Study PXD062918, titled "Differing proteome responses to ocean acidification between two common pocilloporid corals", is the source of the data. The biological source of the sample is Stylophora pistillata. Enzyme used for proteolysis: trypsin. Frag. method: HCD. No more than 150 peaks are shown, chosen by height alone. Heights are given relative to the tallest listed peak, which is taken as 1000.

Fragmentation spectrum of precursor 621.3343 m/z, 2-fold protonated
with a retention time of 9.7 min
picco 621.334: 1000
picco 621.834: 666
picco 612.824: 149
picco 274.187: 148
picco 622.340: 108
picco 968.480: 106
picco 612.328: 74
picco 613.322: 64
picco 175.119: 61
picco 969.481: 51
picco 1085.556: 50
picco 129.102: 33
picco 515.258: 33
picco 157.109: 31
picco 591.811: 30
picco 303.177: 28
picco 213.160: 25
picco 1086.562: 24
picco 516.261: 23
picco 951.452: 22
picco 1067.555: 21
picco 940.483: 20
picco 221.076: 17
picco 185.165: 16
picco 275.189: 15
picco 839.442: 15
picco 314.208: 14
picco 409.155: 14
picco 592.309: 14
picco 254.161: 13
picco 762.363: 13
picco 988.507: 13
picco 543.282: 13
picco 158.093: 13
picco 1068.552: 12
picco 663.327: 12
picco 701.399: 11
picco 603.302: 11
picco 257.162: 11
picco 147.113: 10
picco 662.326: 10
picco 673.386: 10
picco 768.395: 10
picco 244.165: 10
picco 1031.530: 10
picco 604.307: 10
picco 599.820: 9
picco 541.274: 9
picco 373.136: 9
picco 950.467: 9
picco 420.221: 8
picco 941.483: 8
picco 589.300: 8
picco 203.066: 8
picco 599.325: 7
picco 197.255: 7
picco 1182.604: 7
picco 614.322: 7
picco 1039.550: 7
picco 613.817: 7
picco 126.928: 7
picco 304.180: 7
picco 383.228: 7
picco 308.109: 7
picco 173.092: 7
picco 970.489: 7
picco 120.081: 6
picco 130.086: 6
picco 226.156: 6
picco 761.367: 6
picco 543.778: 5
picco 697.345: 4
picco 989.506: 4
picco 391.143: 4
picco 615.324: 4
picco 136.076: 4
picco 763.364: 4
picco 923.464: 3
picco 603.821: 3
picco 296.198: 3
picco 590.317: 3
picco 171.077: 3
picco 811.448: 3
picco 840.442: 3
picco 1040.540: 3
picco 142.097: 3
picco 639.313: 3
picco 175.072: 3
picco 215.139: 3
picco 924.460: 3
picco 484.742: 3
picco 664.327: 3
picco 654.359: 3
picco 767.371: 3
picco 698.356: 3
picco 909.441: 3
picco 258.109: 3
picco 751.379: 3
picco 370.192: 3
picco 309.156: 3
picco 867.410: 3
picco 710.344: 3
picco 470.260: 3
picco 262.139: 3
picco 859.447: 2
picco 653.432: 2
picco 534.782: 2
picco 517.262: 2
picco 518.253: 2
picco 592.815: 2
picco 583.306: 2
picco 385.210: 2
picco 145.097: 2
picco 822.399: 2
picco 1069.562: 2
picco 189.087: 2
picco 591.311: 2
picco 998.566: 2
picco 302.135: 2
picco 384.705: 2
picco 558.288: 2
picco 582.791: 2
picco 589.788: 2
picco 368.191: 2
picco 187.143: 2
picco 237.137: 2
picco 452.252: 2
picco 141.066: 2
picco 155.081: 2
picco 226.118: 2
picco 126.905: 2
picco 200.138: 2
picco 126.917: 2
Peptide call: RPGTEINAEVR - 99%
Molecular formula: C51H88N18O18
Theoretical neutral mass: 1240.6524 Da
Source protein: Myotrophin (MTPN, A0A2B4SUD9)
Protein's organism: Stylophora pistillata
Measured neutral mass: 1240.654 Da
Order not shown by the fragments: G3-E5
Marked peaks:
- 175.119: y1
- 274.187: y2
- 701.399: y6
- 988.507: y9
- 1085.556: y10
- 543.282: y10^2
- 254.161: b2
- 541.274: b5
- 654.359: b6
- 768.395: b7
- 384.705: b7^2
- 839.442: b8
- 420.221: b8^2
- 968.480: b9
- 484.742: b9^2
- 1067.555: b10
- 157.109: y1-H2O
- 158.093: y1-NH3
- 257.162: y2-NH3
- 237.137: b2-NH3
- 262.139: b5-H2O^2
- 751.379: b7-NH3
- 822.399: b8-NH3
- 950.467: b9-H2O
- 951.452: b9-NH3
- 811.448: a8
- 940.483: a9
- 1039.550: a10
- 612.328: p-H2O^2
- 612.824: p-NH3^2
- 621.334: p^2
- 155.081: int. PG
- 275.189: y2 iso1
- 613.322: p-NH3^2 iso1
- 621.834: p^2 iso1
- 622.340: p^2 iso2
- 840.442: b8 iso1
- 941.483: a9 iso1
- 969.481: b9 iso1
- 970.489: b9 iso2
- 989.506: y9 iso1
- 1068.552: b10 iso1
- 1069.562: b10 iso2
- 1086.562: y10 iso1